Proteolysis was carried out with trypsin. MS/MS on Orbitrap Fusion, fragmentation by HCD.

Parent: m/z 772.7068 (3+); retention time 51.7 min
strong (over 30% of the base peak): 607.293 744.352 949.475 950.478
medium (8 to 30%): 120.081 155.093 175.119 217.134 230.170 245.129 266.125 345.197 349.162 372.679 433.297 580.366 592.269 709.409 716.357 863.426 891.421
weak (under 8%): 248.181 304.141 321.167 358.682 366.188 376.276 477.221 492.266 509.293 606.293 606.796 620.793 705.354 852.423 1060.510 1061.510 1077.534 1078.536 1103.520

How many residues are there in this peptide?
It contains 17 residues.

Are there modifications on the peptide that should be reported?
Yes. Mods: a TMT 6/10/11-plex tag on the N-terminus.

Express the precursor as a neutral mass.
That works out to 2315.099 Da: (m/z − 1.00728) × 3.

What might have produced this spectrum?
1) [TMT6plex]-DFDHFPNHQPFITSNDR [0.99]

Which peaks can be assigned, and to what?
m/z 175.12: y1 +R
m/z 592.27: y5
m/z 705.35: y6 +I
m/z 852.42: y7 +F
m/z 949.48: y8 +P
m/z 1077.53: y9 +Q
m/z 345.20: b1 +[TMT6plex]-D
m/z 492.27: b2 +F
m/z 607.29: b3 +D
m/z 744.35: b4 +H
m/z 372.68: b4(2+)
m/z 891.42: b5 +F
m/z 1060.51: y9-NH3
m/z 716.36: a4
m/z 863.43: a5
m/z 217.13: internal FP-CO
m/z 245.13: internal FP
m/z 266.13: internal HQ
m/z 349.16: internal PNH
m/z 477.22: internal PNHQ
m/z 120.08: imm(F)
m/z 230.17: whole tag
m/z 950.48: y8 iso1
m/z 1061.51: y9-NH3 iso1
m/z 1078.54: y9 iso1

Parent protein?
Cytochrome P450 9b2 (Cyp9b2, Q9V4I1), residues 97 to 113.

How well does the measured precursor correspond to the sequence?
We calculate m/z 772.7047, so the error is +2.7 ppm.

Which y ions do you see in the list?
y1, y5, y6, y7, y8 and y9.

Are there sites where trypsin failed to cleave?
No missed sites.